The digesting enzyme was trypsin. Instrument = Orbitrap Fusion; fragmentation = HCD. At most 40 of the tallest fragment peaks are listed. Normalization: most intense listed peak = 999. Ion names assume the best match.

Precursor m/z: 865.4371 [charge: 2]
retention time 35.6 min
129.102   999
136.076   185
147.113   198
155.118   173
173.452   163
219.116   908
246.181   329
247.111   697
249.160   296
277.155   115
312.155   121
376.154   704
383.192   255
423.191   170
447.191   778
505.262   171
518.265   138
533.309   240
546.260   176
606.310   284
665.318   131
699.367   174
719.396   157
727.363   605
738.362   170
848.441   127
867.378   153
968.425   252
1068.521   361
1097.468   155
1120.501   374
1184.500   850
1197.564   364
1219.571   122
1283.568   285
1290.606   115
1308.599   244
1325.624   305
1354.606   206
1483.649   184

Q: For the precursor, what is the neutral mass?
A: 1728.860 Da. Working: subtract the proton mass 1.00728 from the m/z, then multiply by 2.

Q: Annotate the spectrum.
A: 129.102 = y1-H2O, 136.076 = immonium Y, 147.113 = y1, 246.181 = y2, 249.160 = a2, 277.155 = b2, 505.262 = y5, 533.309 = b4, 606.310 = y6, 719.396 = y7, 727.363 = y13^2, 848.441 = y8, 1068.521 = y10, 1197.564 = y11, 1308.599 = y12-NH3, 1325.624 = y12

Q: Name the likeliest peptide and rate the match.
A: YLKQEGYEITGSDVK, probability 0.99
Further peaks fit a co-eluting peptide: M[Oxidation]VEAVSETSDELM[Oxidation]EK/2 at m/z 865.38, with 247.111 = b2, 376.154 = b3, 423.191 = y3, 447.191 = b4, 546.260 = b5, 665.318 = y5, 867.378 = y7, 968.425 = y8, 1097.468 = y9, 1184.500 = y10, 1283.568 = y11, 1354.606 = y12, 1483.649 = y13